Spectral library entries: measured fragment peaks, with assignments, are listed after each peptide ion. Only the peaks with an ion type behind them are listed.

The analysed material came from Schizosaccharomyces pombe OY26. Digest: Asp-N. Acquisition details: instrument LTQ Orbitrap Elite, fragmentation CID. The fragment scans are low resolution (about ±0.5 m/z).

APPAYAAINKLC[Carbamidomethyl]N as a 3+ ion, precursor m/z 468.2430
pico 133.1 intens. 3 [y(1)]
pico 169.2 intens. 3 [b(2)]
pico 293.1 intens. 7 [y(2)]
pico 321.7 intens. 11 [b(7) 2+]
pico 324.7 intens. 12 [y(5) 2+]
pico 378.3 intens. 18 [b(8) 2+]
pico 381.2 intens. 36 [y(6) 2+]
pico 406.3 intens. 10 [y(3)]
pico 416.9 intens. 13 [y(7) 2+]
pico 500.2 intens. 18 [b(5)]
pico 516.2 intens. 5 [y(4)-H2O]
pico 534.2 intens. 17 [y(4)]
pico 556.1 intens. 14 [b(11) 2+]
pico 571.3 intens. 35 [b(6)]
pico 572.3 intens. 9 [b(6) M+1]
pico 618.3 intens. 36 [y(11) 2+]
pico 636.0 intens. 39 [b(12) 2+]
pico 642.3 intens. 100 [b(7)]
pico 643.4 intens. 21 [b(7) M+1]
pico 648.4 intens. 98 [y(5)]
pico 649.3 intens. 17 [y(5) M+1]
pico 761.4 intens. 16 [y(6)]
pico 762.5 intens. 4 [y(6) M+1]
pico 832.5 intens. 3 [y(7)]
pico 869.6 intens. 4 [b(9)]
Certainty: 0.99

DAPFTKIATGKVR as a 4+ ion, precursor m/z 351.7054
pico 159.0 intens. 6 [a(2)]
pico 187.0 intens. 5 [b(2)]
pico 325.5 intens. 3 [y(9) 3+]
pico 374.4 intens. 13 [y(10) 3+]
pico 406.8 intens. 100 [y(11) 3+]
pico 487.6 intens. 2 [y(9) 2+]
Certainty: 0.99